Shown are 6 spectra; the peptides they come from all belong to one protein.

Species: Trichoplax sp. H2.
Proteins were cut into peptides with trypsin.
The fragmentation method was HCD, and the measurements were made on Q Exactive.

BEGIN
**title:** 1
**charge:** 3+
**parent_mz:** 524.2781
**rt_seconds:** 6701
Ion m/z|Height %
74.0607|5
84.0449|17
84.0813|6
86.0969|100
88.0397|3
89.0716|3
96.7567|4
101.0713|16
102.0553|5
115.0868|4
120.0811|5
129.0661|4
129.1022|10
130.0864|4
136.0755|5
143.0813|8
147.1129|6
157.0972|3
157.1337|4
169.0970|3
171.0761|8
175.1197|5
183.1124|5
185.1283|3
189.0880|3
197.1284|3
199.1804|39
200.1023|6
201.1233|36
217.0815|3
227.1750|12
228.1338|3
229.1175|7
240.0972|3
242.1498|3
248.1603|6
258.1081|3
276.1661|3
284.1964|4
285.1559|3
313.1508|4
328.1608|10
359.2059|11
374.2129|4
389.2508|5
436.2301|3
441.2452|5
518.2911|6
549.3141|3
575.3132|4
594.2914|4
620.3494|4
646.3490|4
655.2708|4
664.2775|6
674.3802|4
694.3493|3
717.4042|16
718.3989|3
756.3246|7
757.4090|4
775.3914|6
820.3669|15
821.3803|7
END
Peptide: AQQIQVQEQEITR
Certainty: high, 99%
Fragment assignments: 74.0607 -> imm(T) | 84.0449 -> imm(E-H2O) | 86.0969 -> imm(L/I) | 101.0713 -> imm(Q) | 102.0553 -> imm(E) | 175.1197 -> y1 | 200.1023 -> b2 | 276.1661 -> y2 | 328.1608 -> b3 | 389.2508 -> y3 | 441.2452 -> b4 | 518.2911 -> y4 | 646.3490 -> y5 | 775.3914 -> y6

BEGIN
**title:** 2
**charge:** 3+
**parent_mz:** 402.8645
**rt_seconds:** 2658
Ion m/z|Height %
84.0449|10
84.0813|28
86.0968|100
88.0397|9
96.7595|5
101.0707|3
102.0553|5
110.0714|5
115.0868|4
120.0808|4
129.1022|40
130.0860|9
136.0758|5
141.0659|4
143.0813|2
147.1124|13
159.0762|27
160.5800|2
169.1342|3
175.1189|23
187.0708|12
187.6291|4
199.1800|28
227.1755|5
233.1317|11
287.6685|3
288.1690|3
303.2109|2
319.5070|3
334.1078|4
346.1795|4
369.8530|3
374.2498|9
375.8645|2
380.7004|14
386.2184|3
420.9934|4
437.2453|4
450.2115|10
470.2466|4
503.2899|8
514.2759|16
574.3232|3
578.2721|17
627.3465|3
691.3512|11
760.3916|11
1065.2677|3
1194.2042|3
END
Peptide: DAM[Oxidation]IGEAEAKR
Certainty: high, 99%
Fragment assignments: 84.0449 -> imm(E-H2O) | 84.0813 -> imm(K-NH3) | 86.0968 -> imm(L/I) | 88.0397 -> a1 | 102.0553 -> imm(E) | 159.0762 -> a2 | 175.1189 -> y1 | 187.0708 -> b2 | 187.6291 -> y3++ | 287.6685 -> y5++ | 303.2109 -> y2 | 334.1078 -> b3 | 374.2498 -> y3 | 380.7004 -> y7++ | 437.2453 -> y8++ | 503.2899 -> y4 | 574.3232 -> y5 | 760.3916 -> y7

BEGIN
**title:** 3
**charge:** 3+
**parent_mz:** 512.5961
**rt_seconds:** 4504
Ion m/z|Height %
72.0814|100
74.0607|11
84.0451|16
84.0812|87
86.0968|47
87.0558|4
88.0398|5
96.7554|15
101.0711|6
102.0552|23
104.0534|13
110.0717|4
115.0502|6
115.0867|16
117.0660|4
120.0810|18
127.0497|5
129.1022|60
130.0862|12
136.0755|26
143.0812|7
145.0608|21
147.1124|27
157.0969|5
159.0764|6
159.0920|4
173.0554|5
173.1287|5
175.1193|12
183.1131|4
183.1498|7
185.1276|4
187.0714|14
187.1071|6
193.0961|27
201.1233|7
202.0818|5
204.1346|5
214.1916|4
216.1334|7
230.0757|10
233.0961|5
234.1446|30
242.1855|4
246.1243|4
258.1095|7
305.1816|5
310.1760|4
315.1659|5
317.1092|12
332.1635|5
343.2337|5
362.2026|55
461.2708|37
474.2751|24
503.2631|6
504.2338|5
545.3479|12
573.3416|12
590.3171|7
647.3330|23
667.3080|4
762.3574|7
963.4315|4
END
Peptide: KITMVSGGDGEVGASK
Certainty: high, 99%
Fragment assignments: 72.0814 -> imm(V) | 74.0607 -> y1++ | 84.0451 -> imm(E-H2O) | 84.0812 -> imm(K-NH3) | 86.0968 -> imm(L/I) | 87.0558 -> internal GG-CO | 88.0398 -> imm(D) | 102.0552 -> imm(E) | 104.0534 -> imm(M) | 115.0502 -> internal GG | 117.0660 -> internal SG-CO | 127.0497 -> internal SG-H2O | 129.1022 -> y1-H2O | 130.0862 -> y1-NH3 | 145.0608 -> internal SG | 147.1124 -> y1 | 157.0969 -> internal VG | 159.0764 -> internal AS | 173.0554 -> internal GD | 187.0714 -> internal GE | 187.1071 -> internal VS | 202.0818 -> internal SGG | 214.1916 -> a2 | 216.1334 -> y2-H2O | 230.0757 -> internal GGD | 233.0961 -> internal TM | 234.1446 -> y2 | 242.1855 -> b2 | 305.1816 -> y3 | 315.1659 -> y7-H2O++ | 317.1092 -> internal SGGD | 332.1635 -> internal TMV | 343.2337 -> b3 | 362.2026 -> y4 | 461.2708 -> y5 | 474.2751 -> b4 | 545.3479 -> a5 | 573.3416 -> b5 | 590.3171 -> y6 | 647.3330 -> y7 | 762.3574 -> y8 | 963.4315 -> y11

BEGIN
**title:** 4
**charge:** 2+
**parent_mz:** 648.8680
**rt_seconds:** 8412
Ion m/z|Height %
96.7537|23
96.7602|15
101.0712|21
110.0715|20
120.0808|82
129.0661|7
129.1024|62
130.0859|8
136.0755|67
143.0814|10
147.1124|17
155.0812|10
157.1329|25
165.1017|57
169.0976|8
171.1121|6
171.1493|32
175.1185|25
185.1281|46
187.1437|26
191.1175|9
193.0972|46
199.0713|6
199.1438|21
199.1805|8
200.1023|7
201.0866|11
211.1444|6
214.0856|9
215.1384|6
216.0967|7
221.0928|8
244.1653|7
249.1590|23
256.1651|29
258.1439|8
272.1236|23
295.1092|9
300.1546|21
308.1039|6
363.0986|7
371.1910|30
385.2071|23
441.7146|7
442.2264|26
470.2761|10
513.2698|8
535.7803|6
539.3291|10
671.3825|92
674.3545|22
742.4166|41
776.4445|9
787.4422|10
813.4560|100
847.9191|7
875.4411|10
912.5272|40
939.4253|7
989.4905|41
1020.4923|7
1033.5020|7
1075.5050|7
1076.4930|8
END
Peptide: IAAEVAAPISQAR
Certainty: high, 99%
Fragment assignments: 101.0712 -> imm(Q) | 157.1329 -> a2 | 175.1185 -> y1 | 185.1281 -> b2 | 256.1651 -> b3 | 272.1236 -> internal AAE | 300.1546 -> internal AEV | 371.1910 -> internal AAEV | 385.2071 -> b4 | 671.3825 -> y6 | 742.4166 -> y7 | 813.4560 -> y8 | 912.5272 -> y9

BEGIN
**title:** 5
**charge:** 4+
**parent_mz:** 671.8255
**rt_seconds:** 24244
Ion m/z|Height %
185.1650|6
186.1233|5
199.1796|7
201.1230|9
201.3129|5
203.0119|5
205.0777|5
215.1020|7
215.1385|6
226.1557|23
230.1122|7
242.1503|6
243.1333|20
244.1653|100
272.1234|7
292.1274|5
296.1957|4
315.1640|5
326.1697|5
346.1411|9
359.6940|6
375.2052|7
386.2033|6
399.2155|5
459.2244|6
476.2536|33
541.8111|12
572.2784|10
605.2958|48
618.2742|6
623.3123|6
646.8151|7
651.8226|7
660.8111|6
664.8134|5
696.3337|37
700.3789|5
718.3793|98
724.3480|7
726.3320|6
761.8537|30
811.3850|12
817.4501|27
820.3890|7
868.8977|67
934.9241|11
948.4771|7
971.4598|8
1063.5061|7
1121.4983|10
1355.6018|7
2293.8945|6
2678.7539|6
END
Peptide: KADAWKEYQEAAMVDMVLETMPK
Certainty: high, 99%
Fragment assignments: 215.1020 -> internal VD | 215.1385 -> internal LE-CO | 226.1557 -> y2-H2O | 243.1333 -> internal LE | 244.1653 -> y2 | 272.1234 -> internal EAA | 292.1274 -> internal YQ | 315.1640 -> b3 | 346.1411 -> internal MVD | 359.6940 -> y6++ | 375.2052 -> y3 | 386.2033 -> b4 | 459.2244 -> y4-NH3 | 476.2536 -> y4 | 572.2784 -> b5 | 605.2958 -> y5 | 660.8111 -> b11++ | 696.3337 -> b12++ | 700.3789 -> b6 | 718.3793 -> y6 | 761.8537 -> b13++ | 811.3850 -> b14++ | 817.4501 -> y7 | 868.8977 -> b15++ | 948.4771 -> y8 | 1063.5061 -> y9

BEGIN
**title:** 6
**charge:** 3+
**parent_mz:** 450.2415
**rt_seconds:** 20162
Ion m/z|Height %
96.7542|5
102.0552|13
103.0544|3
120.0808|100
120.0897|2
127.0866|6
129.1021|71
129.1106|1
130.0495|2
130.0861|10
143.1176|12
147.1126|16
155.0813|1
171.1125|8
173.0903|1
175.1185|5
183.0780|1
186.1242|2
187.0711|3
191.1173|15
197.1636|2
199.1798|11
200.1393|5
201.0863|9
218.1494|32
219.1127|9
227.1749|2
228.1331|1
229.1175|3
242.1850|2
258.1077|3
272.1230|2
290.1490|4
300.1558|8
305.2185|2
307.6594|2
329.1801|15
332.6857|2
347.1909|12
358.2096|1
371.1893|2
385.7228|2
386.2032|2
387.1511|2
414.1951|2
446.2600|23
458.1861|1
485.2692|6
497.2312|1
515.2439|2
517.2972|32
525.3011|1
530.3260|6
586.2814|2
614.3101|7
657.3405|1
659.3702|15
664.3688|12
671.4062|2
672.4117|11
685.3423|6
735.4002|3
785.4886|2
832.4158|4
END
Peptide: VKGEAEAFAVEAK
Certainty: high, 99%
Fragment assignments: 102.0552 -> imm(E) | 120.0808 -> imm(F) | 129.1021 -> y1-H2O | 130.0861 -> y1-NH3 | 143.1176 -> internal AV-CO | 147.1126 -> y1 | 171.1125 -> internal AV | 173.0903 -> internal EA-CO | 186.1242 -> internal KG | 187.0711 -> internal GE | 191.1173 -> internal AF-CO | 200.1393 -> y2-H2O | 201.0863 -> internal EA | 218.1494 -> y2 | 219.1127 -> internal AF | 229.1175 -> internal VE | 258.1077 -> internal GEA | 272.1230 -> internal AEA | 290.1490 -> internal AFA | 300.1558 -> internal AVE | 307.6594 -> b6++ | 329.1801 -> y3-H2O | 332.6857 -> y6++ | 347.1909 -> y3 | 371.1893 -> internal AVEA | 386.2032 -> internal KGEA | 387.1511 -> internal GEAE | 446.2600 -> y4 | 485.2692 -> b5 | 517.2972 -> y5 | 614.3101 -> b6 | 664.3688 -> y6 | 685.3423 -> b7 | 735.4002 -> y7 | 832.4158 -> b8

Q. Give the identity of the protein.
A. Band 7 domain-containing protein (TRIADDRAFT_21614, B3RP39, Trichoplax adhaerens).

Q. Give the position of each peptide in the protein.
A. DAMIGEAEAKR (177-187), AQQIQVQEQEITR (264-276), VKGEAEAFAVEAK (320-332), KADAWKEYQEAAMVDMVLETMPK (343-365), IAAEVAAPISQAR (366-378), KITMVSGGDGEVGASK (379-394).

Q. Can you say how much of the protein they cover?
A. 21% (89 of 434 residues).